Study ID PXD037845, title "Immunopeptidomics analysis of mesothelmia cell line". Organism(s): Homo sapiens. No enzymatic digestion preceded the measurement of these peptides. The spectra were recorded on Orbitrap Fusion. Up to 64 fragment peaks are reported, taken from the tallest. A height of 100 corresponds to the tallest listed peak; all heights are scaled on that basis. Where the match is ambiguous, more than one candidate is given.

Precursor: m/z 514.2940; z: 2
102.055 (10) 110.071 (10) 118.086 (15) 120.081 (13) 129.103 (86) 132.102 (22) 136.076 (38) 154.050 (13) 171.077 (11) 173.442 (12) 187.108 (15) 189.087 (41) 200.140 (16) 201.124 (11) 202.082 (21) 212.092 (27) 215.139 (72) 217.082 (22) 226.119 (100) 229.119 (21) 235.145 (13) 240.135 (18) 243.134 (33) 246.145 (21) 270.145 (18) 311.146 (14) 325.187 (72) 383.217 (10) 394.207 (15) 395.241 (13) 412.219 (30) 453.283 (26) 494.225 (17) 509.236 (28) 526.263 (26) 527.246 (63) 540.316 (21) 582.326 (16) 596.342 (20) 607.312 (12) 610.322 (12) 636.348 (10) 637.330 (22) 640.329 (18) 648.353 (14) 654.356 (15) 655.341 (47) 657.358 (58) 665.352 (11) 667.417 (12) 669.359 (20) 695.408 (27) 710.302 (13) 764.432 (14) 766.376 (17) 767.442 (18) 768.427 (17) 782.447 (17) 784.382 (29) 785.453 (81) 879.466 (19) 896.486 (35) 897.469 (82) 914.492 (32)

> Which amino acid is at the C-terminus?
Leucine or isoleucine, symbol L/I.

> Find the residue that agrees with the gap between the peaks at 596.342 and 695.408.
Gap of 99.066 observed, consistent with residue mass 99.068 for valine (V).

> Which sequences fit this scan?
{"IEKPQVSNI": "99%"}

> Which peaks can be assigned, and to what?
y8-NH3 897.469
y7 785.453
int(PQV) 325.187
a2 215.139
y6 657.358
b8 896.486
b2 243.134
y8 914.492
int(PQVS) 412.219
b6 695.408
int(KPQV) 453.283
int(PQVSN) 526.263
y1 132.102
y2-NH3 229.119
y2 246.145
b5 596.342
b8-NH3 879.466
y7-H2O 767.442
y6-NH3 640.329
y7-NH3 768.427
b7 782.447
b7-H2O 764.432
a6 667.417
imm E 102.055

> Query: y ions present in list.
y1, y2, y6, y7 and y8.